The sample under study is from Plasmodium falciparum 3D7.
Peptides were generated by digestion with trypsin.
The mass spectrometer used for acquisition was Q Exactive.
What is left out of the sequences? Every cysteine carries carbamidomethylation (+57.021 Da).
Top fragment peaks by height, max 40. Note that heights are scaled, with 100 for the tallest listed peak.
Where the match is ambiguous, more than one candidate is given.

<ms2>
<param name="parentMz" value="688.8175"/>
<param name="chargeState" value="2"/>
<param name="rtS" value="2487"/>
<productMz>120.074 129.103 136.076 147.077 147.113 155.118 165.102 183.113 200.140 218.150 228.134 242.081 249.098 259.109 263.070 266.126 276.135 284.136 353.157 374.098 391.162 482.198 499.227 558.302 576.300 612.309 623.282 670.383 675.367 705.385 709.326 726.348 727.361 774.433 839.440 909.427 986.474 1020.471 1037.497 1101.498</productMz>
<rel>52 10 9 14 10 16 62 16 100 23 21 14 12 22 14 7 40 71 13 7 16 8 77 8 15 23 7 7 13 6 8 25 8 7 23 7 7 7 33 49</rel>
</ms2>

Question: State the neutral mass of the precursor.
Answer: Subtract 1.00728 from the m/z and multiply the result by 2: 1375.620 Da.

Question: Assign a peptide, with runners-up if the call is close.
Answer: FQDM(+15.99)LNISQHQ, 99%

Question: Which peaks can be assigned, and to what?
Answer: 200.140 LN-28 internal, 499.227 y4, 284.136 y2, 1101.498 y9, 276.135 b2, 1037.497 y9-64, 726.348 y6, 839.440 y7, 612.309 y5, 259.109 b2-17, 228.134 LN internal, 391.162 b3, 263.070 DM(+15.99) internal, 147.077 y1, 353.157 SQH internal, 482.198 y4-17, 709.326 y6-17, 986.474 y8, 266.126 y2-18

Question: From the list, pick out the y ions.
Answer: y1, y2, y4, y5, y6, y7, y8 and y9.

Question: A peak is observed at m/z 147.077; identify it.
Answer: The ion y1 gives the peak at m/z 147.077; it corresponds to the last residue (Q), charge 1+.

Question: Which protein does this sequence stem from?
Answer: Merozoite surface protein 1 (MSP1, Q8I0U8), residues 1602 to 1612.